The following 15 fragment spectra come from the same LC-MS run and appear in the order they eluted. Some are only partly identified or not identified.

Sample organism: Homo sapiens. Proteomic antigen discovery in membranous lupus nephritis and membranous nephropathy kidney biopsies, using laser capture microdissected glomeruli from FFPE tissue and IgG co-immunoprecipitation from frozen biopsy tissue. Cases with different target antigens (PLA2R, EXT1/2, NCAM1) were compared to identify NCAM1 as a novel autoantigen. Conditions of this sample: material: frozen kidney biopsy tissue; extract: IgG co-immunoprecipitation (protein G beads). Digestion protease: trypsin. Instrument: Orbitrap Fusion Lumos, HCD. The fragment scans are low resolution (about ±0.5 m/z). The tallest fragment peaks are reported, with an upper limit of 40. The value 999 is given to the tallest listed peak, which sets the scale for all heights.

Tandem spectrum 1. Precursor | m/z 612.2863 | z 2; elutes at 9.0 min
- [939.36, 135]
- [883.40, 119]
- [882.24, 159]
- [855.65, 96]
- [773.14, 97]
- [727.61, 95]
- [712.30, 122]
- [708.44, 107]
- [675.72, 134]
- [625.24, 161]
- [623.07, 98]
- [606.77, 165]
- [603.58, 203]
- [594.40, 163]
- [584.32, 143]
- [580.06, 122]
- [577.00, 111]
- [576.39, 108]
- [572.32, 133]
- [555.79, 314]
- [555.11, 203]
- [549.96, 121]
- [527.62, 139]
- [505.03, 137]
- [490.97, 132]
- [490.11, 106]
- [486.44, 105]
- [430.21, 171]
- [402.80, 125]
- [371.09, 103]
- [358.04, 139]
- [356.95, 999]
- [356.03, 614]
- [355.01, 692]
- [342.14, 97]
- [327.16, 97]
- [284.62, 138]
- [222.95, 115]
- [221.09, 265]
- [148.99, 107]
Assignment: unassigned

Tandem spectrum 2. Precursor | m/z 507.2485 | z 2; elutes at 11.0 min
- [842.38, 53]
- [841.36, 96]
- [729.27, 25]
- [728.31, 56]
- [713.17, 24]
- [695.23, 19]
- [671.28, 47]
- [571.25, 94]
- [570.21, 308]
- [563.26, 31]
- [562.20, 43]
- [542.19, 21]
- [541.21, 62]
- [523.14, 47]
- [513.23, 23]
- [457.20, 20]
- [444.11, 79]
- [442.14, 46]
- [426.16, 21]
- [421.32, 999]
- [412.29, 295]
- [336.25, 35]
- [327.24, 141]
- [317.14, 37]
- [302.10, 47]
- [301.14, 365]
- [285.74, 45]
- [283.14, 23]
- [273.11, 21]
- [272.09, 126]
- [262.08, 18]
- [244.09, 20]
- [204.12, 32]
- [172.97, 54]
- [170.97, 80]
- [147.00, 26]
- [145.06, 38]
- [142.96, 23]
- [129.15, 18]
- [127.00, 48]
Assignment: GDP[+15.9949]GP[+15.9949]AGLP[+15.9949]GK (medium, 75%)
Peak identities: 145.06 a2, 147.00 y1, 172.97 b2, 204.12 y2, 244.09 y5^2, 317.14 y3, 336.25 y7^2, 412.29 y4-H2O or y9-H2O^2, 421.32 y9^2, 541.21 y6-NH3, 542.19 y6-NH3 isotope, 671.28 y7, 728.31 y8, 729.27 y8 isotope, 841.36 y9, 842.38 y9 isotope

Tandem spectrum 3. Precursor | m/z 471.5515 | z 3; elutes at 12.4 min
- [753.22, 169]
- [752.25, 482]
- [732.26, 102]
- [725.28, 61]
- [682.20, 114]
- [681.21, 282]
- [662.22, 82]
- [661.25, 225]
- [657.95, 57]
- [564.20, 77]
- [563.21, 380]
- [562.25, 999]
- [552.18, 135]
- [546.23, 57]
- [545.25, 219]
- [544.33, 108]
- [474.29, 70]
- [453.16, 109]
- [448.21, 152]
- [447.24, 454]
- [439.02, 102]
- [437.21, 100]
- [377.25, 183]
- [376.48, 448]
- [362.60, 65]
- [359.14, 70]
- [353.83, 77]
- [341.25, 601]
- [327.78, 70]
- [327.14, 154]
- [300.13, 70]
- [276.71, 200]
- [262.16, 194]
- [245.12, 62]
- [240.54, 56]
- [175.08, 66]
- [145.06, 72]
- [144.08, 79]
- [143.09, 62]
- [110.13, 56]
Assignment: unknown

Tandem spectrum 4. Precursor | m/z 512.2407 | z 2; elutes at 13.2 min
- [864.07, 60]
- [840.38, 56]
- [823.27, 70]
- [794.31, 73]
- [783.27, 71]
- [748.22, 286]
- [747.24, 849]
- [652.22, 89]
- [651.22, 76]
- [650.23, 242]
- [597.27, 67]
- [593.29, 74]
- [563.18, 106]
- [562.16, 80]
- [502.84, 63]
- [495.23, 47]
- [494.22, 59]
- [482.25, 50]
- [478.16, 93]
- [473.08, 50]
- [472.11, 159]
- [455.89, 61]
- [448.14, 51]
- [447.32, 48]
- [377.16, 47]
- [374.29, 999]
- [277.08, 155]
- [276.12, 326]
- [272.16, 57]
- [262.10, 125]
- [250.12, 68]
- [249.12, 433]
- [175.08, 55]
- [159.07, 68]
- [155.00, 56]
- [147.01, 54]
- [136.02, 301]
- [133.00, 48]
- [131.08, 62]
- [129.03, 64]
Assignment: IYPGDSDTR (high, 99%)
Backbone bonds with an ion: 7 of 8
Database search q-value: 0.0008
Protein: Immunoglobulin heavy variable 5-51 (IGHV5-51, A0A0C4DH38)
Residues: 70-78
Peak identities: 136.02 Y immonium, 175.08 y1, 249.12 a2, 276.12 y2, 277.08 b2, 374.29 y7^2 or b3, 455.89 y8^2, 478.16 y4, 593.29 y5, 650.23 y6, 651.22 y6 isotope, 747.24 y7

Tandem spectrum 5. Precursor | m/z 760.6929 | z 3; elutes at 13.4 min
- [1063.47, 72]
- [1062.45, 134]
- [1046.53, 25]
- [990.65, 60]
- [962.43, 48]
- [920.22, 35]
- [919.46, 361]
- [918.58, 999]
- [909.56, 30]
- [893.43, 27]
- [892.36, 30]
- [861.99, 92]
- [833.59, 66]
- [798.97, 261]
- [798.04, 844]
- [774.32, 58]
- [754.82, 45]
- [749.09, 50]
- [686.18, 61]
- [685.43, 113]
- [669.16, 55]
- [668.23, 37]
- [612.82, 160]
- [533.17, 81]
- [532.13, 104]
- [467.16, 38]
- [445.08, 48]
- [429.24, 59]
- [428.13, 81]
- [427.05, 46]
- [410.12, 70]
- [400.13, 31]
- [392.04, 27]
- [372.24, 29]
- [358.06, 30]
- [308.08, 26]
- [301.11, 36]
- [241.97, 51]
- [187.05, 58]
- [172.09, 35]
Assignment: GENGSP[+15.9949]GAPGAP[+15.9949]GHP[+15.9949]GPP[+15.9949]GPVGPAGK (low, 60%)
Peak identities: 301.11 b3, 358.06 b4, 372.24 y4, 427.05 b5-H2O, 428.13 b5-NH3, 445.08 b5, 612.82 y21^3, 668.23 b8-H2O, 669.16 b8-NH3, 685.43 y15^2, 686.18 b8, 798.04 y18^2, 833.59 y19^2, 861.99 y20^2, 892.36 y10, 918.58 y21^2, 962.43 y22^2, 990.65 y23^2, 1062.45 y12, 1063.47 y12 isotope

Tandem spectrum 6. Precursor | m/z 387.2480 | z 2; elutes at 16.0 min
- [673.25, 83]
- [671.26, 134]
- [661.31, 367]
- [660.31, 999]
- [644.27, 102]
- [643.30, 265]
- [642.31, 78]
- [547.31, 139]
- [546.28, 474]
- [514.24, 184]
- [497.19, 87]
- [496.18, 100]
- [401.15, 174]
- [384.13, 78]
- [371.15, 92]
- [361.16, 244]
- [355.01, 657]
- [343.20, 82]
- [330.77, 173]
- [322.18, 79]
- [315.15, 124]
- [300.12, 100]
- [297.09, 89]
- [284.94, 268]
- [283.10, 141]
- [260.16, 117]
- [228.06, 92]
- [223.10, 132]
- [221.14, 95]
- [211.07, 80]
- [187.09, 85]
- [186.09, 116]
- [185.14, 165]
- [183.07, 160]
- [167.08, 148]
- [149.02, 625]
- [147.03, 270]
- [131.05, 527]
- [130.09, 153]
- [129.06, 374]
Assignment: INGKTLK (low, 50%) or LNGKTLK (low, 50%)
Peak identities (best match): 129.06 y1-H2O, 147.03 y1, 211.07 b2-NH3, 228.06 b2, 260.16 y2, 284.94 b3, 330.77 y6^2, 343.20 y3-H2O, 361.16 y3, 496.18 b5-H2O, 514.24 b5, 546.28 y5, 547.31 y5 isotope, 642.31 y6-H2O, 643.30 y6-NH3, 644.27 y6-NH3 isotope, 660.31 y6, 661.31 y6 isotope

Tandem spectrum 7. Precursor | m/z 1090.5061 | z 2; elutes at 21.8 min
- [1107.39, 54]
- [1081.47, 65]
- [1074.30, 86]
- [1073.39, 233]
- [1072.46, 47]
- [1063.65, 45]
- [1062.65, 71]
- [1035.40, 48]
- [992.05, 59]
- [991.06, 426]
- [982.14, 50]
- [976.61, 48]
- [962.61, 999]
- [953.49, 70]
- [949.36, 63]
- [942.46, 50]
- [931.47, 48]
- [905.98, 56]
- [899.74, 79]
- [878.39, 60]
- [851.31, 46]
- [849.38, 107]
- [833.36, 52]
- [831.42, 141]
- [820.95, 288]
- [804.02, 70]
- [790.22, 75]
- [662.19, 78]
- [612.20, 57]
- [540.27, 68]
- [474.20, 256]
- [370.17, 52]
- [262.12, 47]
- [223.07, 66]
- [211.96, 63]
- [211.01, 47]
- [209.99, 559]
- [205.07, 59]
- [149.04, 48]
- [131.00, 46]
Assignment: GAAGP[+15.9949]P[+15.9949]GPP[+15.9949]GAAGTP[+15.9949]GLQGMP[+15.9949]GER (very low, 35%)
Peak identities: 370.17 b5, 474.20 y4, 540.27 b7, 662.19 y6, 790.22 y7, 820.95 y17^2, 849.38 y18^2, 878.39 b11, 905.98 y19^2, 931.47 b12-H2O, 942.46 y9-H2O, 949.36 b12, 962.61 y20^2, 991.06 y21^2, 1073.39 y10, 1074.30 y10 isotope, 1081.47 p-H2O^2, 1107.39 b14

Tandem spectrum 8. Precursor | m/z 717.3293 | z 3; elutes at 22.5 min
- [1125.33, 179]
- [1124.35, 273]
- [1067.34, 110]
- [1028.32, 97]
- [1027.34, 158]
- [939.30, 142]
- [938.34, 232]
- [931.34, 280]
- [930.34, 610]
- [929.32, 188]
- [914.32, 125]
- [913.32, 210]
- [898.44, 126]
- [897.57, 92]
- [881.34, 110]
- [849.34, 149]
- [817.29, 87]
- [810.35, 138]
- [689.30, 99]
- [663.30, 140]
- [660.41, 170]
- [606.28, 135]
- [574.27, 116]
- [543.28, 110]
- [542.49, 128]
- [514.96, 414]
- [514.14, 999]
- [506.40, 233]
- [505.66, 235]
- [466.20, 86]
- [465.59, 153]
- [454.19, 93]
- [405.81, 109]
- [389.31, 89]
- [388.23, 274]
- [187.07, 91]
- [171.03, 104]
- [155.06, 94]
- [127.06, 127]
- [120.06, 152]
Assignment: GEP[+15.9949]GPP[+15.9949]GPAGFAGPP[+15.9949]GADGQP[+15.9949]GAK (very low, 35%)
Peak identities: 120.06 F immonium, 187.07 b2, 388.23 y4, 389.31 y4 isotope, 454.19 b5, 514.14 y11^2, 542.49 y12^2, 606.28 b7-H2O, 849.34 b10, 897.57 y20^2, 929.32 y10, 938.34 b21^2, 1067.34 b12, 1124.35 b13, 1125.33 b13 isotope

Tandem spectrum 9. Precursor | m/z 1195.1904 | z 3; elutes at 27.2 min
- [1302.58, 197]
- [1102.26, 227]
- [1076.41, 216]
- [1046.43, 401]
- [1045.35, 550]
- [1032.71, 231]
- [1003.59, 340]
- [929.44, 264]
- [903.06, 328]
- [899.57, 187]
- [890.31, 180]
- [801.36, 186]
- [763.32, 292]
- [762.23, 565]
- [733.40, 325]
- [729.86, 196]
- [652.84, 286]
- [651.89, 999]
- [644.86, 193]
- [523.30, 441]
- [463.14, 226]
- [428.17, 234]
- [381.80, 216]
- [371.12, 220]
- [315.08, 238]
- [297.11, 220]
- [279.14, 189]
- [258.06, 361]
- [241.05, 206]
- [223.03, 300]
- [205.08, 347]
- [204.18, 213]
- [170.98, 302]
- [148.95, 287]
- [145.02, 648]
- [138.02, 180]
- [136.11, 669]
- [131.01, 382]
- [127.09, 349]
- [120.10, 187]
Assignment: unidentified

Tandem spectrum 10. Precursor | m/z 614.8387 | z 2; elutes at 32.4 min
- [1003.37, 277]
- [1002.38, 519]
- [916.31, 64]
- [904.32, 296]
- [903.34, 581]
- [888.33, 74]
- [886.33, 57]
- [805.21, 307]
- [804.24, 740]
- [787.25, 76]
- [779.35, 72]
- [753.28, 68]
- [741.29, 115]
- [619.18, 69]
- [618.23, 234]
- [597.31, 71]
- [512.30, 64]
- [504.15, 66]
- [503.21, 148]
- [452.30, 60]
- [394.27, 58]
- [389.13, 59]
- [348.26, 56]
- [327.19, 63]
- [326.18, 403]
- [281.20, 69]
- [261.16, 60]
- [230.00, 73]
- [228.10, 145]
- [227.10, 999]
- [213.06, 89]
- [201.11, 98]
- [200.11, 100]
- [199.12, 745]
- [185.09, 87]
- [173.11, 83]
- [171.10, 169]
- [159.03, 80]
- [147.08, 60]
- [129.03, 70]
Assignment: LLVVWN[+0.9840]NQNK (medium, 75%) or LLVVWNN[+0.9840]QNK (very low, 20%)
Protein: Exostosin-2 (EXT2, Q93063)
Residues: 485-494
Peak identities (best match): 129.03 y1-H2O, 147.08 y1, 159.03 W immonium, 199.12 a2, 227.10 b2, 261.16 y2, 326.18 b3, 389.13 y3, 452.30 y7^2, 503.21 y4, 504.15 y4 isotope, 618.23 y5, 619.18 y5 isotope, 787.25 y6-NH3, 804.24 y6, 805.21 y6 isotope, 886.33 y7-NH3, 903.34 y7, 904.32 y7 isotope, 1002.38 y8, 1003.37 y8 isotope

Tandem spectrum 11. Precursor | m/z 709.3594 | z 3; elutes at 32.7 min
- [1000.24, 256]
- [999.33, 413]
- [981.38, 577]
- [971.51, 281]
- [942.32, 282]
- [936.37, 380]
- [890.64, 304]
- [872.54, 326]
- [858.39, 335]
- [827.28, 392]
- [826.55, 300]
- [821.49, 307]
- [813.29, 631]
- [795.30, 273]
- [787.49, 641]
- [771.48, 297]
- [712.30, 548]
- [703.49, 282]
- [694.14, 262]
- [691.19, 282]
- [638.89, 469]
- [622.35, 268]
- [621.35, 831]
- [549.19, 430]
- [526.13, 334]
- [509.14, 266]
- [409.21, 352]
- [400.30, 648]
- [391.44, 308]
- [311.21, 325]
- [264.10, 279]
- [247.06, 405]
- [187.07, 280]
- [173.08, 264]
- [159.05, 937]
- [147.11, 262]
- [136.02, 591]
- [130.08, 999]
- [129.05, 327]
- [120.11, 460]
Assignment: LSQQQADGSFQDLSPVIHR (low, 55%)
Peak identities: 120.11 F immonium, 173.08 a2, 311.21 y5^2 or b3-H2O, 621.35 y5, 622.35 y5 isotope, 703.49 p-H2O^3, 771.48 y14^2 or b7, 821.49 y7, 936.37 y8

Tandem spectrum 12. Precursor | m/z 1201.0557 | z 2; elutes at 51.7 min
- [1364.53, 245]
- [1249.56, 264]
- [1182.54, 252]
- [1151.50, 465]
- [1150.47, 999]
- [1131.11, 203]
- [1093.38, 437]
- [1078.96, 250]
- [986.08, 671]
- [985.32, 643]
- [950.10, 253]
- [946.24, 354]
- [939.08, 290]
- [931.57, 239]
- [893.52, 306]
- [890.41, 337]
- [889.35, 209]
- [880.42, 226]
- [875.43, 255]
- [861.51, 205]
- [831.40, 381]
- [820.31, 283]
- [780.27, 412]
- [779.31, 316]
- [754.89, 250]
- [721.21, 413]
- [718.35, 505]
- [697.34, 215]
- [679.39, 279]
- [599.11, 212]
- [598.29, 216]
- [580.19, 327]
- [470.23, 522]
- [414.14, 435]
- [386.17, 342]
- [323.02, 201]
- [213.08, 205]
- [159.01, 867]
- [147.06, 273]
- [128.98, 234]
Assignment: SGTWPDYTEDVGFDIGQAMLAK (fairly high, 90%)
Backbone bonds with an ion: 10 of 21
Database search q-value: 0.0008
Protein: Exostosin-1 (EXT1, Q16394)
Residues: 197-218
Peak identities: 128.98 y1-H2O, 147.06 y1, 159.01 W immonium, 414.14 b4-H2O, 718.35 y7, 831.40 y8, 880.42 a8, 946.24 y9, 985.32 y18^2, 1078.96 y19^2, 1093.38 y10, 1150.47 y11, 1151.50 y11 isotope, 1249.56 y12, 1364.53 y13

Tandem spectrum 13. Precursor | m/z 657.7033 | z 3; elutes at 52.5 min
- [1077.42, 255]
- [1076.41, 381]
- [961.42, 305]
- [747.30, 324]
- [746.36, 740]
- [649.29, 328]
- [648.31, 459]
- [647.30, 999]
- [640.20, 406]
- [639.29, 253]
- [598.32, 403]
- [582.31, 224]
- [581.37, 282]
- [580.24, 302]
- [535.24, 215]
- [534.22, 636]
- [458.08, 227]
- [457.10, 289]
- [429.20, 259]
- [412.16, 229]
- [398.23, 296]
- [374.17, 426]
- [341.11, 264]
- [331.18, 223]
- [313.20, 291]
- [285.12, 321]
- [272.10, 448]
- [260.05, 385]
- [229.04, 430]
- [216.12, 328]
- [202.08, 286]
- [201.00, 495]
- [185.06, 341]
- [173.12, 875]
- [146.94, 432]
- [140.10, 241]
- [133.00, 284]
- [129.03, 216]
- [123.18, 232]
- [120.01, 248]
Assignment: SLAVNLIAIDSQVLC[+57.0215]GAVK (high, 99%)
Backbone bonds with an ion: 10 of 18
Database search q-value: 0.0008
Protein: Complement C3 (C3, P01024)
Residues: 1087-1105
Peak identities: 129.03 y1-H2O, 146.94 y1, 173.12 a2, 201.00 b2, 272.10 b3, 374.17 y4, 534.22 y5, 535.24 y5 isotope, 580.24 b6-H2O, 598.32 b6, 647.30 y6, 648.31 y6 isotope, 746.36 y7, 747.30 y7 isotope, 961.42 y9, 1076.41 y10, 1077.42 y10 isotope

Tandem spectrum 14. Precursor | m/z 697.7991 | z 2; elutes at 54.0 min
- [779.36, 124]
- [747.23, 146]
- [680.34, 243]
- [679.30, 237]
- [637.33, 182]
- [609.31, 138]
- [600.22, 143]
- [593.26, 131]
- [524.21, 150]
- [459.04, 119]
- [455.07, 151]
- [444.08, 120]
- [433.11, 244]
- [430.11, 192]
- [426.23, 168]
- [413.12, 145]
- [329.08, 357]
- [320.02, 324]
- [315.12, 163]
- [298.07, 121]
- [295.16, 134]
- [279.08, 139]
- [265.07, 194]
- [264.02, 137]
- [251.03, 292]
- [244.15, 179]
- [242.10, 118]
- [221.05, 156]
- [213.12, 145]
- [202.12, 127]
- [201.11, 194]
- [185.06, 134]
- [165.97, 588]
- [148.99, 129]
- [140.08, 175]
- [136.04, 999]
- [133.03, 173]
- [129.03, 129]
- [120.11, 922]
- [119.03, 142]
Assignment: DGFFGLDQADYF (high, 99%)
Backbone bonds with an ion: 6 of 11
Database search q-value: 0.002
Protein: Laminin subunit alpha-5 (LAMA5, O15230)
Residues: 813-824
Peak identities: 120.11 F immonium, 136.04 Y immonium, 165.97 y1, 320.02 b3, 329.08 y2, 444.08 y3, 524.21 b5, 637.33 b6

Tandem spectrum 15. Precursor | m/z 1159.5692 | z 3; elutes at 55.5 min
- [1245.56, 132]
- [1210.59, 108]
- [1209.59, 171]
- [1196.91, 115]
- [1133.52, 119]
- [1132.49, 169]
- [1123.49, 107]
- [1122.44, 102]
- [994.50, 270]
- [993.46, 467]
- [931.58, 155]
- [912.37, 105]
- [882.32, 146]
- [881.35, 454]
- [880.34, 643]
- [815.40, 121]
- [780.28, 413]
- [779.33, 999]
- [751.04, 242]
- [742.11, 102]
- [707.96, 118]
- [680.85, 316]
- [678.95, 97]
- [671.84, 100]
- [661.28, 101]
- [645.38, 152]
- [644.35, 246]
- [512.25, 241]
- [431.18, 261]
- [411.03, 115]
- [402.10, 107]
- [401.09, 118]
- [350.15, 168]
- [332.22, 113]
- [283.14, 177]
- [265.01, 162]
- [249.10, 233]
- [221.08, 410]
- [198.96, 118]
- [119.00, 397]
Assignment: SLGSVQAPSYGARPVSSAASVYAGAGGS[+79.9663]GSRISVSR (very low, 10%) or S[+79.9663]LGSVQAPSYGARPVSSAASVYAGAGGSGSRISVSR (very low, 5%) or SLGSVQAPSYGARPVSSAAS[+79.9663]VYAGAGGSGSRISVSR (very low, 5%) or SLGSVQAPSYGARPVSS[+79.9663]AASVYAGAGGSGSRISVSR (very low, 5%)
Peak identities (best match): 431.18 y4-NH3 or y8^2, 779.33 b16^2, 1123.49 b24-H2O^2, 1132.49 b24^2, 1196.91 b26^2